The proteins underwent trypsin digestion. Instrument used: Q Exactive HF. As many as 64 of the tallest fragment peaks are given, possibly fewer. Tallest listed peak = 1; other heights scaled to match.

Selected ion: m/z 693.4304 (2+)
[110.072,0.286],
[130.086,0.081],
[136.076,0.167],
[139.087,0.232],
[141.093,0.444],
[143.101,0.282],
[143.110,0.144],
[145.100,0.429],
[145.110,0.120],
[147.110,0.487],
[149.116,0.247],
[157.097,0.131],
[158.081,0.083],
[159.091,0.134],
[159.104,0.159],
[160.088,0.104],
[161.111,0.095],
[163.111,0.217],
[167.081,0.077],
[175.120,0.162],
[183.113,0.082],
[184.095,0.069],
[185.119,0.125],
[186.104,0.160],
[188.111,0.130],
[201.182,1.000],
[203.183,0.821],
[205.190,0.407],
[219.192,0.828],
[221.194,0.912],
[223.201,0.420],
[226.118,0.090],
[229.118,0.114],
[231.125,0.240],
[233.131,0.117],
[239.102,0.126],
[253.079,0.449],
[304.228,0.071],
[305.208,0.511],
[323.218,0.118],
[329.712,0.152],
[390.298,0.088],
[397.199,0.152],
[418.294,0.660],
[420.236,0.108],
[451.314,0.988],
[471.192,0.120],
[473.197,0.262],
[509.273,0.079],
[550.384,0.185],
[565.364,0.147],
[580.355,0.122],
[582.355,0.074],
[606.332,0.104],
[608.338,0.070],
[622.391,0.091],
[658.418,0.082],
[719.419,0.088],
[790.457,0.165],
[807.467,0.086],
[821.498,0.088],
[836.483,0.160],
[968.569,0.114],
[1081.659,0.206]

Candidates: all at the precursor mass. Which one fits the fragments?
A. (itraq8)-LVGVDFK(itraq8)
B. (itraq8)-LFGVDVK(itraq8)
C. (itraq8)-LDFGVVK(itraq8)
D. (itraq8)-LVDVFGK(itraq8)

The answer is B. Count of matched b and y ions: 3 for A, 8 for B, 5 for C and 3 for D.

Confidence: 98%
Labelled peaks:
- a_1, 390.298
- b_1, 418.294
- y_1, 451.314
- y_2, 550.384
- b_2, 565.364
- b_3, 622.391
- y_5, 821.498
- b_5, 836.483
- y_6, 968.569